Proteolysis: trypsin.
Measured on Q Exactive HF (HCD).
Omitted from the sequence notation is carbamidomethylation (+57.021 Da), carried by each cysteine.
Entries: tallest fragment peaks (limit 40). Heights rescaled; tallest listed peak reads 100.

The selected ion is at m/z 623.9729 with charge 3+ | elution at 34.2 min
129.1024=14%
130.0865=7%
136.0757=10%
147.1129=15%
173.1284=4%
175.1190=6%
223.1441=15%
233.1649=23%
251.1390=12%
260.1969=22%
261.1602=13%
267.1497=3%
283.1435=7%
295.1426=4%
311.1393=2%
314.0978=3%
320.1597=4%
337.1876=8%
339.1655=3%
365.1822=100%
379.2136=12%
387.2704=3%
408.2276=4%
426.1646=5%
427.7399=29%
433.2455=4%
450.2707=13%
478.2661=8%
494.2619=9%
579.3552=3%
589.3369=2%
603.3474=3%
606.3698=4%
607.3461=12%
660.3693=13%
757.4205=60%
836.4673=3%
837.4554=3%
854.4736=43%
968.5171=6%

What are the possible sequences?
IFFYDSENPPGSEVIR (confidence 99%)

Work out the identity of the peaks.
Imm-Y: 136.0757
y1: 175.1190
a2: 233.1649
b2: 261.1602
int. FF-CO: 267.1497
int. FY-CO: 283.1435
int. FF: 295.1426
int. FY: 311.1393
int. PPGS: 339.1655
y7 2+: 379.2136
y3: 387.2704
b3: 408.2276
int. FYD: 426.1646
y8 2+: 427.7399
y5: 603.3474
y6: 660.3693
y7: 757.4205
y8-H2O: 836.4673
y8: 854.4736
y9: 968.5171

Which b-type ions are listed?
b2 and b3.

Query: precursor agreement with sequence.
Calc. m/z 623.9721, error +1.3 ppm.

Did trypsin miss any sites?
Missed cleavages: none.

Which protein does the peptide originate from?
Paraoxonase (PON1, A0A452QQ23, Ursus americanus), residues 291 to 306.